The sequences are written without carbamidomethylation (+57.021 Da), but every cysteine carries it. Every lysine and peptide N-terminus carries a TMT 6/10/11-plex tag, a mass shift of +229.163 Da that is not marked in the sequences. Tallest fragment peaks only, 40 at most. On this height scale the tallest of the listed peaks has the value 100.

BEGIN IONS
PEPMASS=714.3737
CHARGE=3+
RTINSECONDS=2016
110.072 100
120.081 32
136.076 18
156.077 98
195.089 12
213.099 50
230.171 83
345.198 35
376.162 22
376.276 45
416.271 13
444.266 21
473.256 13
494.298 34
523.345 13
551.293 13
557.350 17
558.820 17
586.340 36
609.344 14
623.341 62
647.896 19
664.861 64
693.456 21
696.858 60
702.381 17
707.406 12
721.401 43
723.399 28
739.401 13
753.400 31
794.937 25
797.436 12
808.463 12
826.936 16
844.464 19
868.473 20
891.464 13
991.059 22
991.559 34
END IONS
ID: TKPSDEEM(ox)LFIYGH
How sure: 99%
Alternative assignments: none in contention
Chemical formula: C91[13C]8H151N19[15N]2O29S; Mass error: +3.6 ppm; Matched intensity: 52%; Source protein: Acyl-CoA-binding protein (DBI, P07108); Protein positions: 18-31
Labelled peaks: {"156.077": "y1", "213.099": "y2", "376.162": "y3", "494.298": "b5(2+)", "558.820": "b6(2+)", "623.341": "b7(2+)", "696.858": "b8(2+)", "753.400": "b9(2+)", "826.936": "b10(2+)", "195.089": "y2-H2O", "110.072": "imm. H", "120.081": "imm. F", "136.076": "imm. Y", "230.171": "intact tag"}

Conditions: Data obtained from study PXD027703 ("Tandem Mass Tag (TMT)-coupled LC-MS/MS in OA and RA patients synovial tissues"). The analysed material came from Homo sapiens. Experimental condition: run type: fraction series; material: synovial tissue; mixed groups: rheumatoid arthritis pools and osteoarthritis pools; extract: high pH reversed-phase peptide fraction. The digesting enzyme was trypsin. Run on Q Exactive, fragmented with HCD.